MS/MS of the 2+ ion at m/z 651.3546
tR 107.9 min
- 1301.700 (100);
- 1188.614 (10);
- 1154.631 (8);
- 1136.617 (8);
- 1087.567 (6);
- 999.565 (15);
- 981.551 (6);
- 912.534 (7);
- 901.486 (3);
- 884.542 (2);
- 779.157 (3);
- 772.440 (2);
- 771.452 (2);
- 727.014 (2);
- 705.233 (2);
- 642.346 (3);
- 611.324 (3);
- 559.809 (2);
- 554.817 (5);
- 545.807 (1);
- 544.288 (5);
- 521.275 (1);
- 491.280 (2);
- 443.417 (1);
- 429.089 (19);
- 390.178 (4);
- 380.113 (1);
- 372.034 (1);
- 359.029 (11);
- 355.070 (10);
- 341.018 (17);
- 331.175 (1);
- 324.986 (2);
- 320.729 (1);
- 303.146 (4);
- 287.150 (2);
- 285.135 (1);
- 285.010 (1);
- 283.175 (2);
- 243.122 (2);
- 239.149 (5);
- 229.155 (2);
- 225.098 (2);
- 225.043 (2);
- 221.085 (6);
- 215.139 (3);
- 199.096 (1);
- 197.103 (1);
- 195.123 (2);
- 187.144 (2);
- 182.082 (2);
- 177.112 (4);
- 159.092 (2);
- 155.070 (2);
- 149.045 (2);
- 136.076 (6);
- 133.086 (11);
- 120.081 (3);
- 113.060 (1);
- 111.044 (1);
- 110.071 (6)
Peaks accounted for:
* 303.146 = y(2) +HF
* 390.178 = y(3) +S
* 772.440 = y(6) +RII
* 901.486 = y(7) +E
* 1087.567 = y(8) +W
* 544.288 = y(8) 2+
* 1188.614 = y(9) +T
* 215.139 = b(2) +IT
* 912.534 = b(7)
* 999.565 = b(8) +S
* 1136.617 = b(9) +H
* 285.135 = y(2)-H2O
* 981.551 = b(8)-H2O
* 491.280 = b(8)-H2O 2+
* 559.809 = b(9)-H2O 2+
* 187.144 = a(2)
* 884.542 = a(7)
* 642.346 = prec-H2O 2+
* 1301.700 = prec
* 110.071 = imm(H)
* 120.081 = imm(F)
* 159.092 = imm(W)
Likeliest peptide: ITWERIISHF - 99%
Monoisotopic mass: 1300.6928 Da
Mass error: +1.4 ppm
Matched intensity: 57%
Backbone bonds with an ion: 7 of 9
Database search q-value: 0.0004
Protein: Phosphatidylserine synthase 1 (PTDSS1, P48651)
Position in protein: 156-165
Measured neutral mass: 1300.695 Da

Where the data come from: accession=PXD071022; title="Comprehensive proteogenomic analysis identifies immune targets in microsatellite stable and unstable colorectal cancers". The sample originates from Homo sapiens. Sample details: material: primary tumor tissue (colon); clinical group: colorectal adenocarcinoma; extract: HLA class I peptides (W6/32 immunoprecipitation). No protease digestion was performed before the peptides were measured. Run on Orbitrap Ascend.